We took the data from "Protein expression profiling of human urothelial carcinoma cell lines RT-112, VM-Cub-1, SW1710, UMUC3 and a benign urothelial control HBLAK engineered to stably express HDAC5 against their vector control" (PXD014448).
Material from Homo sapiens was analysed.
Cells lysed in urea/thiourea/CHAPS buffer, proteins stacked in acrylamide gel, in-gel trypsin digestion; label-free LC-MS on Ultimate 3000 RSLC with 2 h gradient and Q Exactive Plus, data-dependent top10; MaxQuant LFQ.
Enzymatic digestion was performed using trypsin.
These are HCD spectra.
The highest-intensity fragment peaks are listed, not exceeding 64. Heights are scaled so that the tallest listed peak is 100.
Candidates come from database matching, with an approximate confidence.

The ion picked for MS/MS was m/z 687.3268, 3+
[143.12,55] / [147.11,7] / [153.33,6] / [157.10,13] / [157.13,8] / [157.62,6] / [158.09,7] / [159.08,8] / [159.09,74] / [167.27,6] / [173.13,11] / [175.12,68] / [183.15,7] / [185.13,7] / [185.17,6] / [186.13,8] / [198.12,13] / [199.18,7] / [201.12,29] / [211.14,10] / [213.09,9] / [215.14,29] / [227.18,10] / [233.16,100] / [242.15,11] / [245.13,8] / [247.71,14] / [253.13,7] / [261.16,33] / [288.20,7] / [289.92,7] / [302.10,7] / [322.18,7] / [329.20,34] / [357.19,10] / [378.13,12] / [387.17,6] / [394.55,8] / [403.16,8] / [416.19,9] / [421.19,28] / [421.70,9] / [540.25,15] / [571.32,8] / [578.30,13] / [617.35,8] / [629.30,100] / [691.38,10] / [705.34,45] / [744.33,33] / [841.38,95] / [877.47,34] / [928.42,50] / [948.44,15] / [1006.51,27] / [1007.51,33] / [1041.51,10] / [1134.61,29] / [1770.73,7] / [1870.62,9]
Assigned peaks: {"143.12": "a1", "157.13": "int AL-CO", "158.09": "y1-NH3", "159.09": "immonium W", "173.13": "int LS-CO", "175.12": "y1", "185.13": "int AL", "201.12": "int LS", "213.09": "int PD", "242.15": "int GAL", "329.20": "a2", "357.19": "b2", "421.19": "y7(2+)", "540.25": "b4-H2O", "629.30": "y5", "705.34": "b5", "744.33": "y6", "841.38": "y7", "928.42": "y8", "948.44": "b7", "1041.51": "y9"}
Interpretation: (cam)-LWSNFWGALSPDGYYAR (confidence 75%)